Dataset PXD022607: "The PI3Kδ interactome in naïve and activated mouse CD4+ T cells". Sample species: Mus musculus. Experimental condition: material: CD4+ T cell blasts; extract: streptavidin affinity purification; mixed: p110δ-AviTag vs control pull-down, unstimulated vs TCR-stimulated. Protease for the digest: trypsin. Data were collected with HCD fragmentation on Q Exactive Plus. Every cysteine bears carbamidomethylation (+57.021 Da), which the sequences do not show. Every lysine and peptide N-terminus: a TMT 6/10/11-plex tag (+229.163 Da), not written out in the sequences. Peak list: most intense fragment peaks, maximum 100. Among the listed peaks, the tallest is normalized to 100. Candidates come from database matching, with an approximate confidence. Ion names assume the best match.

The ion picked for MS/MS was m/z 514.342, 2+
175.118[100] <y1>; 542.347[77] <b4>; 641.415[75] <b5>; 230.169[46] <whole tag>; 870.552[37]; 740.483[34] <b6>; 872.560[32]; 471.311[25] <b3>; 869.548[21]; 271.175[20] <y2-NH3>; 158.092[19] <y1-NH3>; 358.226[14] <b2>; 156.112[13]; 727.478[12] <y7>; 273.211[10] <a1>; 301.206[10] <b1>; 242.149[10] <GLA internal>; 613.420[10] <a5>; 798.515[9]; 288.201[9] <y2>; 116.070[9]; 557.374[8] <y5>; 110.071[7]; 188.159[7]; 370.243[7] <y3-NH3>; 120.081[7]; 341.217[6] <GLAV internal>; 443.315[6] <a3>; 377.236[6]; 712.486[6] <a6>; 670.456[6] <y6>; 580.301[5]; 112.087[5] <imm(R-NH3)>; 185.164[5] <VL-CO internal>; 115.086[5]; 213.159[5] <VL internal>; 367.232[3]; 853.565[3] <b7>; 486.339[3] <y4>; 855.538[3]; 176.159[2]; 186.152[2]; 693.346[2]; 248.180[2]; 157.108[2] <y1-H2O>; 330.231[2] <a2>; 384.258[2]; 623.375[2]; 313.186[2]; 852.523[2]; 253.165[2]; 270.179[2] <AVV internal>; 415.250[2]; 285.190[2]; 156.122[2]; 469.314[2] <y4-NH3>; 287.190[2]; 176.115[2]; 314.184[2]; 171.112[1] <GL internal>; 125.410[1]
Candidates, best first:
1. AGLAVVLR, probability 99%
Modified residues: only the fixed ones; Intensity explained: 74%; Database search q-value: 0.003; Species: Mus musculus; Precursor neutral mass: 1026.669 Da; Residues whose order the peaks leave open: none